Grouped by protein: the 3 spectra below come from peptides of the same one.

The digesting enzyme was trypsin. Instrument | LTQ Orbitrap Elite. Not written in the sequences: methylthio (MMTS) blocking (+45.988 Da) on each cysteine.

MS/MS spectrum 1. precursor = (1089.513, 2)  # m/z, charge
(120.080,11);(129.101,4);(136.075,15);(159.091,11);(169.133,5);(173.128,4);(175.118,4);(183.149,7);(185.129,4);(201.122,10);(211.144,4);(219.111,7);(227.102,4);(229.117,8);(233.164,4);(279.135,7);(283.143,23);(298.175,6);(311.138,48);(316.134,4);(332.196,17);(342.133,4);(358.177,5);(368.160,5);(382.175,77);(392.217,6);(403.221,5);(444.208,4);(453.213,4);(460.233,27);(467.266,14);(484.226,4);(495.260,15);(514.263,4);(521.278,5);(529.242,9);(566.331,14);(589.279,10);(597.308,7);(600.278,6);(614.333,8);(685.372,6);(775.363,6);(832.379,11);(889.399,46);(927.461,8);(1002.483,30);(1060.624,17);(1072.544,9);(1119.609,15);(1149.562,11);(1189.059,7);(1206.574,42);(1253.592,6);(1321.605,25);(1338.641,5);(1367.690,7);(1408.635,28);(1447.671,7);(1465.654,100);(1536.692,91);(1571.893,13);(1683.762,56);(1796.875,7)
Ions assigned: {"y1 +R": 175.118, "y4 +GPM": 460.233, "y5 +E": 589.279, "y6 +W": 775.363, "y7 +G": 832.379, "y8 +G": 889.399, "y9 +L": 1002.483, "y10 +F": 1149.562, "y11 +G": 1206.574, "y12 +D": 1321.605, "y13 +S": 1408.635, "y14 +G": 1465.654, "y15 +A": 1536.692, "y16 +F": 1683.762, "b2 +YF": 311.138, "b3 +A": 382.175, "b4 +L": 495.260, "a2": 283.143, "a4": 467.266, "AL internal": 185.129, "FA internal": 219.111, "FAL internal": 332.196, "imm. F": 120.080, "imm. Y": 136.075, "imm. W": 159.091}
Peptide matches:
#1 YFALFAGSDGFLGGWEGPMR (prob. 99%)

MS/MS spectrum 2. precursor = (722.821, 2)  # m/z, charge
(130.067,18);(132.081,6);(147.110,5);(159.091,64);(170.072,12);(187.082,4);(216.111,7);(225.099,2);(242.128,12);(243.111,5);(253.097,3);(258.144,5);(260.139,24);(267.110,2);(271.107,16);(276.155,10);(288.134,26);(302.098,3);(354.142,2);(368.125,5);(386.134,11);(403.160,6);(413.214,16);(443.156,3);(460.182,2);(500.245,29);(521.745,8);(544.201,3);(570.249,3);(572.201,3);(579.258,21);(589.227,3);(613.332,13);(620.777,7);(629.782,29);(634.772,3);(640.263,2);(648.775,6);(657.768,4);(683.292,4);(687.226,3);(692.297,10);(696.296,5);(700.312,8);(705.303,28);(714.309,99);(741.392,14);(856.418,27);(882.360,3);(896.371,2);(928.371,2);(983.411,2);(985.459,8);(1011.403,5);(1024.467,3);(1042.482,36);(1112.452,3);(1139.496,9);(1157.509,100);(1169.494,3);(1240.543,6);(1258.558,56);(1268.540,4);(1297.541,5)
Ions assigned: {"y2 +EK": 276.155, "y3 +H": 413.214, "y4 +S": 500.245, "y5 +L": 613.332, "y6 +Q": 741.392, "y7 +D": 856.418, "y8 +E": 985.459, "y9 +G": 1042.482, "y9++": 521.745, "y10 +D": 1157.509, "y10++": 579.258, "y11 +T": 1258.558, "y11++": 629.782, "b2 +WT": 288.134, "b3 +D": 403.160, "b4 +G": 460.182, "b5 +E": 589.227, "b10": 1169.494, "y2-H2O": 258.144, "y9-H2O": 1024.467, "y10-H2O": 1139.496, "y10-H2O++": 570.249, "y11-H2O": 1240.543, "y11-H2O++": 620.777, "b8-NH3": 928.371, "a2": 260.139, "precursor-NH3++": 714.309, "SH internal": 225.099, "HE internal": 267.110, "DGE internal": 302.098, "SHE internal": 354.142, "imm. W": 159.091}
Peptide matches:
#1 WTDGEDQLSHEK (prob. 99%)

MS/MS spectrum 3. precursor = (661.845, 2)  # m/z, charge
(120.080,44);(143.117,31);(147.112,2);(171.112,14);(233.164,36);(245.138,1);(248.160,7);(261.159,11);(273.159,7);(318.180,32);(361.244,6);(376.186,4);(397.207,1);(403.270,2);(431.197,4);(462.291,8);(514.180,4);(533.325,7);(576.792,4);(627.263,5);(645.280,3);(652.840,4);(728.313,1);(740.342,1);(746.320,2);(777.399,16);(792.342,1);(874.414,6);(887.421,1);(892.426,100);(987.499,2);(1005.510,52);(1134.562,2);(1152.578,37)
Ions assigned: {"y1 +K": 147.112, "y2 +T": 248.160, "y3 +L": 361.244, "y4 +T": 462.291, "y5 +A": 533.325, "y7 +DE": 777.399, "y8 +D": 892.426, "y9 +I": 1005.510, "y10 +F": 1152.578, "y10++": 576.792, "b2 +GI": 171.112, "b3 +F": 318.180, "y8-H2O": 874.414, "y9-H2O": 987.499, "y10-H2O": 1134.562, "a2": 143.117, "precursor-H2O++": 652.840, "IF-CO internal": 233.164, "IF internal": 261.159, "FID internal": 376.186, "imm. F": 120.080}
Peptide matches:
#1 GIFIDDEATLTK (prob. 99%)

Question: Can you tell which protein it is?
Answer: Uncharacterized protein (POCTA_138.1.T0090058, A0A8S1SCR8, Paramecium octaurelia).